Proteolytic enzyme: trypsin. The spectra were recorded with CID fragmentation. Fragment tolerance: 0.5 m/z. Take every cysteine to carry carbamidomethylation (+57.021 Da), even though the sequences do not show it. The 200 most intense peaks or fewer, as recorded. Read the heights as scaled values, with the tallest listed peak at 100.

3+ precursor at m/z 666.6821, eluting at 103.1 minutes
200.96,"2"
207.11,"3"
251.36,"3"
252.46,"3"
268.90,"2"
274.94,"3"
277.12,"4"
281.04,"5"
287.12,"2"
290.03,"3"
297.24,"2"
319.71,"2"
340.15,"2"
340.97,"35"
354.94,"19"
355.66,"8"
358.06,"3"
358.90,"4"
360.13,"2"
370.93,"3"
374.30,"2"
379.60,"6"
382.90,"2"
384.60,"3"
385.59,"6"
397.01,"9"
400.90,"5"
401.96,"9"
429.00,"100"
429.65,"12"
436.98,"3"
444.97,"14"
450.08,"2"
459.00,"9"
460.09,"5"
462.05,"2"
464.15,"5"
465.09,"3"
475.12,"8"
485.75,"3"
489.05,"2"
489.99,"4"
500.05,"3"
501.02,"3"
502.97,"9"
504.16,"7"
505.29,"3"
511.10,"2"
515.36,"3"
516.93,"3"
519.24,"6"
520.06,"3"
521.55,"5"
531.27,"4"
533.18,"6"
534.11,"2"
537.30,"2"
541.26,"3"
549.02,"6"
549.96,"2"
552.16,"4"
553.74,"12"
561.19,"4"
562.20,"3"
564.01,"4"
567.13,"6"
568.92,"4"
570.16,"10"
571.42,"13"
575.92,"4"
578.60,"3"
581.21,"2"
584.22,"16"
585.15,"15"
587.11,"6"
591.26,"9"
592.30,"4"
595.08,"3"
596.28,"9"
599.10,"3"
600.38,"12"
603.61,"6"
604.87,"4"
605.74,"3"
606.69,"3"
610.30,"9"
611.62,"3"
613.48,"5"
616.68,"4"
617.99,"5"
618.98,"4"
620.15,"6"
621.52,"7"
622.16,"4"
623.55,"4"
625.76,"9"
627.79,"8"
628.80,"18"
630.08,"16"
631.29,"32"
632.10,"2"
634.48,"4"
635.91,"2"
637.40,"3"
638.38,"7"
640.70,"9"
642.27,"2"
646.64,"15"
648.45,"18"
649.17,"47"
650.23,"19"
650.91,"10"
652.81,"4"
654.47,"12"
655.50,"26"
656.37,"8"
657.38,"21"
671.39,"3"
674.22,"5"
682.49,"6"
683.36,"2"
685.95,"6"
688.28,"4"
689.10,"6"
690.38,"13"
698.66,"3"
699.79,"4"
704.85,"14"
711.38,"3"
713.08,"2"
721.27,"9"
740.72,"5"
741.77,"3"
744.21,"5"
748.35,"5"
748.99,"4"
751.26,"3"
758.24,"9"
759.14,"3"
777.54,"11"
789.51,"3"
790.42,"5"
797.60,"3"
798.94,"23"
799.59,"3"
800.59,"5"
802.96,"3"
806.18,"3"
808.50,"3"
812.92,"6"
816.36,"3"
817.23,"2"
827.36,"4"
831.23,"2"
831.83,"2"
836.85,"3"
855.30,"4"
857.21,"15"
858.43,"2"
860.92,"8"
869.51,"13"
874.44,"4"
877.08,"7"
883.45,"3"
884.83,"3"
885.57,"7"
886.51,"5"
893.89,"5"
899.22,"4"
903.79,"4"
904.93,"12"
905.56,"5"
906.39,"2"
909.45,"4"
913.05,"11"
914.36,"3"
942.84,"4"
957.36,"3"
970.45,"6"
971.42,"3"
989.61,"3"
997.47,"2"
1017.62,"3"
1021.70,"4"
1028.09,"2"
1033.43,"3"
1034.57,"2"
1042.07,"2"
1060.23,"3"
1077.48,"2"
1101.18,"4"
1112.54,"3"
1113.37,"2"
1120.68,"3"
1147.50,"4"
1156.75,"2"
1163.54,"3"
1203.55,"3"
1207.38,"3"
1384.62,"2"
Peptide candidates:
1. [Acetyl]-MDITQILLAAQSPDGNLR (0.99)
Modifications: acetylation on the N-terminus
Molecular formula: C85H144N24O29S
Calculated monoisotopic mass: 1997.0252 Da
Error: -0.4 ppm
Explained intensity: 11%
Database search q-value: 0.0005
Precursor neutral mass: 1997.024 Da
Fragment ions:
ion	m/z
y6	671.39
y7 +S	758.24
y11²⁺	571.42
y12²⁺ +L	627.79
b5	631.29
b8 +ILL	970.45
b10 +AA	1112.54
b12-H2O²⁺	655.50
b3 or y3	401.96
y15²⁺ or b15²⁺	798.94
b5 M+1	632.10
y7 M+1	759.14
b8 M+1	971.42
b10 M+1	1113.37